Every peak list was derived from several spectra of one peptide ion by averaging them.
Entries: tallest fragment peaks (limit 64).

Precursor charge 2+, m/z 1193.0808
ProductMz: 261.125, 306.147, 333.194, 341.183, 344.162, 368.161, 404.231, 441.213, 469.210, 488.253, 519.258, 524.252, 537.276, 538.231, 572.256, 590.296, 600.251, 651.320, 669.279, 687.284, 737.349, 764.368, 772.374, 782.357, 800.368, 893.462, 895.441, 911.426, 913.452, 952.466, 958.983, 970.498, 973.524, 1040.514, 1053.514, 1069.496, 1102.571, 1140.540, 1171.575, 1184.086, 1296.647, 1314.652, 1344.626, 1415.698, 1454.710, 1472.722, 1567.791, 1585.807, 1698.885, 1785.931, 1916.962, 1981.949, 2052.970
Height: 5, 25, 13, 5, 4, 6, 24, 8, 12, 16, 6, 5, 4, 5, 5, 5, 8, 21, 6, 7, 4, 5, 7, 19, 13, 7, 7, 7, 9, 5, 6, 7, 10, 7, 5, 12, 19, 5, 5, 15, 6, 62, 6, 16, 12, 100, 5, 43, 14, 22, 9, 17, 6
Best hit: TGFYMSLIGTPDEQRVADAWK
Confidence in the match: secure, 99%
Theoretical neutral mass: 2384.1471 Da; Matched intensity: 83%; Source protein: S-ribosylhomocysteine lyase (luxS, P45578); Order not shown by the fragments: T1-F3, P11-D12, Q14-V16, W20-K21
Peak identities:
333.194: y2
404.231: y3
519.258: y4
590.296: y5
973.524: y8
1102.571: y9
1314.652: y11
1415.698: y12
1472.722: y13
1585.807: y14
1698.885: y15
1785.931: y16
893.462: y16²⁺
1916.962: y17
958.983: y17²⁺
1040.514: y18²⁺
306.147: b3
469.210: b4
600.251: b5
687.284: b6
800.368: b7
913.452: b8
1981.949: b18
2052.970: b19
1296.647: y11-H2O
1454.710: y13-H2O
1567.791: y14-H2O
669.279: b6-H2O
782.357: b7-H2O
895.441: b8-H2O
952.466: b9-H2O
1053.514: b10-H2O
441.213: a4
572.256: a5
772.374: a7
1184.086: prec-H2O²⁺
368.161: int GFY

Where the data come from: Origin (species): Escherichia coli. How were the ions fragmented? By HCD.